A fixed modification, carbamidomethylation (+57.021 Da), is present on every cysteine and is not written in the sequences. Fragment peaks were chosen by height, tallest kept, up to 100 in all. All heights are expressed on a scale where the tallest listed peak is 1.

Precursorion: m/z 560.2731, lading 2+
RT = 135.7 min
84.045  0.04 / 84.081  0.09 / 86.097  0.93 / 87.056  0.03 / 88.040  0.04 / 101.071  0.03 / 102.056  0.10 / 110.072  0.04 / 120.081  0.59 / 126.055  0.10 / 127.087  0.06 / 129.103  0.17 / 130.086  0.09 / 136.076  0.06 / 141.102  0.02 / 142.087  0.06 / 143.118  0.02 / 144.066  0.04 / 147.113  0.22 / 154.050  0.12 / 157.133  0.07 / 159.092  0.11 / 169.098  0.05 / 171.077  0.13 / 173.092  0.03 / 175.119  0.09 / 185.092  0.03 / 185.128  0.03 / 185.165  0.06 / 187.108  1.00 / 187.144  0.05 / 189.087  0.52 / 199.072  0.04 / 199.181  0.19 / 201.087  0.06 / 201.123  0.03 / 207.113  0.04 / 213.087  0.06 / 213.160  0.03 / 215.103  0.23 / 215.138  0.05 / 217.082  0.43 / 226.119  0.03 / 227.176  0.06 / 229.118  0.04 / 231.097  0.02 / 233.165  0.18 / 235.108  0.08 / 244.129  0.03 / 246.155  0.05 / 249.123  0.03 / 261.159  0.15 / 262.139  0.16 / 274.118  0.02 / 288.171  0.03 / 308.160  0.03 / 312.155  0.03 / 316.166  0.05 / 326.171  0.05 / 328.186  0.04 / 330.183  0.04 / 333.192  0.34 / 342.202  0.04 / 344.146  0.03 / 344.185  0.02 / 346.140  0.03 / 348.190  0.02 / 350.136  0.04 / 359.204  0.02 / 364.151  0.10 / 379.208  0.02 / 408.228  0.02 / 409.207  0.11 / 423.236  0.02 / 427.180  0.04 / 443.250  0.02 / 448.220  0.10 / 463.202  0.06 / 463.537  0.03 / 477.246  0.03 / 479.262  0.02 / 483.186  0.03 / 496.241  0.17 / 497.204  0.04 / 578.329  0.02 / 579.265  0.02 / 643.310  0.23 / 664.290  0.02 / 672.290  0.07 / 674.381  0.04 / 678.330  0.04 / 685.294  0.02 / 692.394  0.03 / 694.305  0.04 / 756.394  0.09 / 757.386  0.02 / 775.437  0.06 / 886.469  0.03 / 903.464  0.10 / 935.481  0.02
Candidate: SEFLFSFDK, probability 0.99
Modified residues: none | Molecular formula: C54H74N10O16 | Monoisotopic mass: 1118.5284 Da | Matched intensity: 51% | Backbone bonds with an ion: 7 of 8 | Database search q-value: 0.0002 | From protein: Transcription factor dpl-1 (dpl-1, Q22703) | Residues: 239-247 | Organism: Caenorhabditis elegans
Identified fragments: Imm-E-H2O (84.05) | Imm-K-NH3 (84.08) | Imm-L/I (86.10) | Imm-D (88.04) | Imm-E (102.06) | Imm-F (120.08) | y1-H2O (129.10) | y1-NH3 (130.09) | y1 (147.11) | a2 (189.09) | b2-H2O (199.07) | int. FS-CO (207.11) | b2 (217.08) | int. FL-CO (233.17) | int. FS (235.11) | y2-H2O (244.13) | int. FL (261.16) | y2 (262.14) | int. LFS-H2O (330.18) | b3-H2O (346.14) | int. LFS (348.19) | int. SFD (350.14) | b3 (364.15) | int. FLF (408.23) | y3 (409.21) | y4 (496.24) | int. FSFD (497.20) | y5 (643.31) | y6 (756.39) | y7 (903.46)

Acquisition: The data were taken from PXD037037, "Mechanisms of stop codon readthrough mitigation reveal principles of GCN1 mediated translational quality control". Species listed for the study: Caenorhabditis elegans and Homo sapiens. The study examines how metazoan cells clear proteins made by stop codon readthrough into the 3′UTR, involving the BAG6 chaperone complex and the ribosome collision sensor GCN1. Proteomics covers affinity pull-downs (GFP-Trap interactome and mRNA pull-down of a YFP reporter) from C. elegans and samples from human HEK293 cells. Digested with trypsin. Recorded with HCD fragmentation (instrument: Q Exactive HF).